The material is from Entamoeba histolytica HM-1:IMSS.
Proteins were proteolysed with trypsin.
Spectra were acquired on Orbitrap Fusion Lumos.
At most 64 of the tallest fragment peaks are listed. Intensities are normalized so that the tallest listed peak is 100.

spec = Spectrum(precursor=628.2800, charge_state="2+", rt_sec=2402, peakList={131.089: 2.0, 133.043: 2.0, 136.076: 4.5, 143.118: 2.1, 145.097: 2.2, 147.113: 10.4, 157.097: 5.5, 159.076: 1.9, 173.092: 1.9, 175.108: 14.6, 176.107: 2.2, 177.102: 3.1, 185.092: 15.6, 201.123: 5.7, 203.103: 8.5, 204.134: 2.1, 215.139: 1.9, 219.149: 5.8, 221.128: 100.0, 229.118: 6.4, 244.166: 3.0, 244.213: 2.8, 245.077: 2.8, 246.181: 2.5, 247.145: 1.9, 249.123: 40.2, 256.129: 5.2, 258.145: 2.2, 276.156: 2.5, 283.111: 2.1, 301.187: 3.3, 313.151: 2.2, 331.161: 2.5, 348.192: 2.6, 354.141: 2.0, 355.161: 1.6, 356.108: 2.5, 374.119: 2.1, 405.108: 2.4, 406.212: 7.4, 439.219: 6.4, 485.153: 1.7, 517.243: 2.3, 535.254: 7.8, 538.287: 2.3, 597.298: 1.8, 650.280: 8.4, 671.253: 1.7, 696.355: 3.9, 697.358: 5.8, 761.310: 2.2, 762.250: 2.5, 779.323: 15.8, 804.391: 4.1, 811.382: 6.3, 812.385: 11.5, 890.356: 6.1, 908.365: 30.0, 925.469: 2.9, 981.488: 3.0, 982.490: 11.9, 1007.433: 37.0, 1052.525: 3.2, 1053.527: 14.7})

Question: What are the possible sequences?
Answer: TFVEEDEC(cam)VK - very high, 99%

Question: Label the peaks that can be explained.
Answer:
  221.128 a2
  249.123 b2
  1007.433 y8
  908.365 y7
  779.323 y6
  147.113 y1
  650.280 y5
  535.254 y4
  406.212 y3
  229.118 internal VE
  890.356 y7-H2O
  219.149 internal FV-CO
  201.123 internal VE-CO
  245.077 internal ED
  348.192 b3
  356.108 internal EED-H2O
  246.181 y2
  405.108 internal DEC(cam)
  517.243 y4-H2O
  761.310 y6-H2O
  374.119 internal EED
  133.043 immonium C(cam)
  247.145 internal FV
Looks chimeric with: TTAGIDGTVYEK/2 at m/z 627.81, with b2 203.103, y2 276.156, b4 331.161, y3 439.219, y4 538.287, y6 696.355, y7 811.382, y9 981.488, y10 1052.525